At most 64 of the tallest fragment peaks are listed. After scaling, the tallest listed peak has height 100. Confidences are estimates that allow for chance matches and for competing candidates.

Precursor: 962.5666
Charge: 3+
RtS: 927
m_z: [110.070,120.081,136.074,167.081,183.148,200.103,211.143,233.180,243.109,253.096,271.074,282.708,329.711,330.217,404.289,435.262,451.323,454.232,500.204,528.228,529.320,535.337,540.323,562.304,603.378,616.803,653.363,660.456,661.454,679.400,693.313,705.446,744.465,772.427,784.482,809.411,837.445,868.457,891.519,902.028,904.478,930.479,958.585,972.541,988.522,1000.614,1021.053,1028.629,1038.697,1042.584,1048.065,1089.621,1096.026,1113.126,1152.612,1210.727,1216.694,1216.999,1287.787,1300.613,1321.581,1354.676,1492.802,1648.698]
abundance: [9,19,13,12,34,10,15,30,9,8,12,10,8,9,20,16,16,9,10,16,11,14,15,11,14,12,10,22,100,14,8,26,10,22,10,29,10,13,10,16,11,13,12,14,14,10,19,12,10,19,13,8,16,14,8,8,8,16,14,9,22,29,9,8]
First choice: [TMTpro]-VISTPPTPIFPISDDVGAIPIK[TMTpro] - probable
Calculated mass: 2884.6811 Da
Cleavages seen: 8 of 21
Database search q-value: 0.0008
From protein: Receptor-type tyrosine-protein phosphatase zeta (PTPRZ1, P23471)
Organism: Homo sapiens
Order not fixed by the main ion series: I2-T4, P6-T7, P8-I9, F10-I19
Annotation: 120.081 F immonium; 282.708 y_2++; 404.289 b_1+; 451.323 y_1+; 528.228 int(PISDD); 653.363 int(PPTPIF); 661.454 y_3+; 705.446 b_4+; 784.482 b_5-H2O+; 1000.614 b_7+; 1042.584 y_17++; 1210.727 b_9+

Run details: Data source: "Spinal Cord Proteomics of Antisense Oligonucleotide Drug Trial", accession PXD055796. Origin (species): Homo sapiens. The sample: run type: fraction series; material: spinal cord tissue; extract: high-pH reversed-phase peptide fraction; fraction: 24. The peptides come from proteins digested with trypsin. Which instrument and fragmentation? Orbitrap Astral and HCD.